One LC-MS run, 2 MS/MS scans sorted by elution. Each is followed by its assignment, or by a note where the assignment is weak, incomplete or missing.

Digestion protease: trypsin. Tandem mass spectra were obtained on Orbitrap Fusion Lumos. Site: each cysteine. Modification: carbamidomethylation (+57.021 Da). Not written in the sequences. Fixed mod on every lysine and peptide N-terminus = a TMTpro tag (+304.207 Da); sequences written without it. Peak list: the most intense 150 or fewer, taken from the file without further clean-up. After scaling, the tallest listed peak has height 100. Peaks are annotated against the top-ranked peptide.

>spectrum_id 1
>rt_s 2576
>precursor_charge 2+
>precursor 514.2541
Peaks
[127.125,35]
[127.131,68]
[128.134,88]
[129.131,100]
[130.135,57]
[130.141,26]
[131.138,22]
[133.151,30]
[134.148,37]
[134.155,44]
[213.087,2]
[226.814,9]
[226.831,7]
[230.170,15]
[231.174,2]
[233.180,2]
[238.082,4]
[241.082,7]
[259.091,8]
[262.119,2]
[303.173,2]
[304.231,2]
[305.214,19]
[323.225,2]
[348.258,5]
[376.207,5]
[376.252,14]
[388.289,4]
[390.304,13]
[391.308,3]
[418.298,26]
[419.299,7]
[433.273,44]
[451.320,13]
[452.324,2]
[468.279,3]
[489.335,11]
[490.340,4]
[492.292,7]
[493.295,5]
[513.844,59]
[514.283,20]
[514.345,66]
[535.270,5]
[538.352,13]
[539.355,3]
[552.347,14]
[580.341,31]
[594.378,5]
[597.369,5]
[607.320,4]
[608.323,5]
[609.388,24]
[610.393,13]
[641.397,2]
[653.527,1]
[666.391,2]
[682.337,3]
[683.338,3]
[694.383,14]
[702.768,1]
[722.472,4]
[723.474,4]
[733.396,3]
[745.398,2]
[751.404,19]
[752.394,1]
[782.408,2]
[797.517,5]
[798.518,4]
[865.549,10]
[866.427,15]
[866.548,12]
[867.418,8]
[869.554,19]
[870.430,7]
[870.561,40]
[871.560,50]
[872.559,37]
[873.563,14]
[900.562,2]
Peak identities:
127.13,reporter
127.13,reporter
128.13,reporter
129.13,reporter
130.14,reporter
130.14,reporter
131.14,reporter
133.15,reporter
134.15,reporter
134.16,reporter
259.09,y2-H2O
305.21,cleaved tag
348.26,a1
376.25,b1
433.27,b2
552.35,a3
580.34,b3
666.39,a4
694.38,b4
733.40,b5-H2O
751.40,b5
Assignment: AGFNGEE
Confidence: outside chance, 35%
Close rivals: other - favoured, 65%

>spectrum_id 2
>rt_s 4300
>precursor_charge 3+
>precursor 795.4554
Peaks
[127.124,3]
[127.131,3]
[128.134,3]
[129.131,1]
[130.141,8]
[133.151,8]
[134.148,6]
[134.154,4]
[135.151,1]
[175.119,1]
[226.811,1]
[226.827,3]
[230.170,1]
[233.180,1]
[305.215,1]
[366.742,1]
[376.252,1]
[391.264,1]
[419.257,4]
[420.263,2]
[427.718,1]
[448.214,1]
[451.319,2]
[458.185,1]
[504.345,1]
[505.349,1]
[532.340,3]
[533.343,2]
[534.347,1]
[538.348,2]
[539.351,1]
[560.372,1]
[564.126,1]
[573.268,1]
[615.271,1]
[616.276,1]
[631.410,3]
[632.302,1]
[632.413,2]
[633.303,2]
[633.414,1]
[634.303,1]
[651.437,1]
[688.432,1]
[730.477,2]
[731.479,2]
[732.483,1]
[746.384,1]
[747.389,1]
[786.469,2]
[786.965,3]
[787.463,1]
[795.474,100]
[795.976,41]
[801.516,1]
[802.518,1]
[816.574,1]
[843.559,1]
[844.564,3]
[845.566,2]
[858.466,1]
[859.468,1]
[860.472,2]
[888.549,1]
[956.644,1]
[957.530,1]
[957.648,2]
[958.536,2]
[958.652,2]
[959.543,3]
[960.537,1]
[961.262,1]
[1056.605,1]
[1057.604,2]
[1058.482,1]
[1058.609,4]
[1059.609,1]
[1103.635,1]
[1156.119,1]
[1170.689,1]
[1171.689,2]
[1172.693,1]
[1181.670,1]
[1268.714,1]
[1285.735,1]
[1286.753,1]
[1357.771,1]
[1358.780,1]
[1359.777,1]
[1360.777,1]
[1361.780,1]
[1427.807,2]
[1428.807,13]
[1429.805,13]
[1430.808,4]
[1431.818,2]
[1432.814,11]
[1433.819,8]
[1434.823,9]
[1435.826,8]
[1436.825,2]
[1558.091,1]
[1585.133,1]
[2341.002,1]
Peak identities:
127.12,reporter
127.13,reporter
128.13,reporter
129.13,reporter
130.14,reporter
133.15,reporter
134.15,reporter
134.15,reporter
135.15,reporter
305.22,cleaved tag
376.25,b1
451.32,y1
538.35,y2
539.35,y2 13C
560.37,b3
651.44,y3
688.43,b4
801.52,b5
802.52,b5 13C
888.55,b6
1103.64,b8
Assignment: AALQISQSGQTCALLSK
Confidence: probable, 90%
Elemental formula: C90[13C]14H180N24[15N]4O32S
Matched intensity: 14%
Stretches of unproven order: A2-L3, Q7-S8, G9-L14
Likely also present: NIVVILPSSGER/2 at m/z 794.47, with y1 175.12, y4 448.21, b2 532.34, b3 631.41, y6 632.30, b4 730.48, b5 843.56, y8 858.47, b6 956.64, y10 1056.61